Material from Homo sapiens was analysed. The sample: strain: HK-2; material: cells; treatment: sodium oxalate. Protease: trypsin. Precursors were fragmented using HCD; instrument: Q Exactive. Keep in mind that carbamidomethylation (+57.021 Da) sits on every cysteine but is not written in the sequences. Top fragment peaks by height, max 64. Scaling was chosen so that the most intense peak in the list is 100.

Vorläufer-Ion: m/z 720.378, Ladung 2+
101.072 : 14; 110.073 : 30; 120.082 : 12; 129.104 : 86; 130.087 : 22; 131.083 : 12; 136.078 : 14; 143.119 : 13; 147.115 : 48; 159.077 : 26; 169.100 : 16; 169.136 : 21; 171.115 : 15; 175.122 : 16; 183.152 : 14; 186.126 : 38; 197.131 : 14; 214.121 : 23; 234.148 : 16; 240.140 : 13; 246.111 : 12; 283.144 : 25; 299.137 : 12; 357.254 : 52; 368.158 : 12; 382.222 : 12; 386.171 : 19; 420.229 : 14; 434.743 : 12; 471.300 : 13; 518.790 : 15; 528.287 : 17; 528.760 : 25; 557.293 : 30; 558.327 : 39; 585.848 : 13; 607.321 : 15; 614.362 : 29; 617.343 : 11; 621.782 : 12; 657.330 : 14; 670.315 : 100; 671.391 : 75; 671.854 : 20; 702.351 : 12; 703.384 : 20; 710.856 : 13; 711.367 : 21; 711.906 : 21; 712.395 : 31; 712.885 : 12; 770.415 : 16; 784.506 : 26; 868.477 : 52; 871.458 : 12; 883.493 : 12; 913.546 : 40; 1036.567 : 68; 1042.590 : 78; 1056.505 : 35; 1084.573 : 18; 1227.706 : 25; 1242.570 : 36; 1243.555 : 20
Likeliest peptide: SATGSPAPTIHWSK
Certainty: firm
Modifications: none
Molecular formula: C64H98N18O20
Bond coverage: 7 of 13
Source protein: Basement membrane-specific heparan sulfate proteoglycan core protein (HSPG2, P98160)
Location: 3234-3247
Species: Homo sapiens
Stretches of unproven order: S1-A2, T3-S5, P6-A7, P8-I10
Fragment ions: 147.115 y1, 234.148 y2, 420.229 y3, 557.293 y4, 868.477 y7, 434.743 y7++, 1036.567 y9, 518.790 y9++, 159.077 b2, 129.104 y1-H2O, 130.087 y1-NH3, 299.137 b4-H2O, 386.171 b5-H2O, 131.083 a2, 711.367 parent-H2O++, 246.111 internal TGS, 110.073 imm. H